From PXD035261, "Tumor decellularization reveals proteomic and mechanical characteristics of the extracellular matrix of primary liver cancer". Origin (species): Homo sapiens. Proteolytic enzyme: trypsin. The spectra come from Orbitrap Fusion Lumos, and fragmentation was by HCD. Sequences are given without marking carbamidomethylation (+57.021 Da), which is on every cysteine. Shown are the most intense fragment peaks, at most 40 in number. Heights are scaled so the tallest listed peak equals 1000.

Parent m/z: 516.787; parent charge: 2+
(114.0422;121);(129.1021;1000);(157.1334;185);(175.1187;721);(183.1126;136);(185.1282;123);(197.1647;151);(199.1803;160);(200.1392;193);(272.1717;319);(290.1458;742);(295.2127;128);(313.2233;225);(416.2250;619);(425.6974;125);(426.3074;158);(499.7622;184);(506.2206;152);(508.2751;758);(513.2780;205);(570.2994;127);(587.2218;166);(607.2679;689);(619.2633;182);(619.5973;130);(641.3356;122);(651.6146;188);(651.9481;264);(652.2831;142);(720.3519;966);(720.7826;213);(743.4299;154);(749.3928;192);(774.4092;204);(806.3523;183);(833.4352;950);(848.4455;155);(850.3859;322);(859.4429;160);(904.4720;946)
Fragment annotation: [(175.1187, "y1 +R"), (290.1458, "y2 +D"), (506.2206, "y4 +TD"), (607.2679, "y5 +T"), (720.3519, "y6 +L"), (833.4352, "y7 +I"), (904.4720, "y8 +A"), (200.1392, "b2 +KA"), (313.2233, "b3 +I"), (426.3074, "b4 +L"), (743.4299, "b7 +TTD"), (183.1126, "b2-NH3"), (295.2127, "b3-H2O"), (508.2751, "precursor-NH3++"), (157.1334, "int. AI-CO"), (185.1282, "int. AI")]
First choice: KAILTTDDR 0.99
Mods: none | Matched intensity: 56% | Source protein: Flavin-containing monooxygenase 5 (FMO5, P49326) | Organism: Homo sapiens | Residues the ladder does not order: T6-D7
Probable second peptide in the scan: QRVEQFAR, 2+, precursor 517.28. Ions: b4 513.2780, b5 641.3356, y6 749.3928, b7 859.4429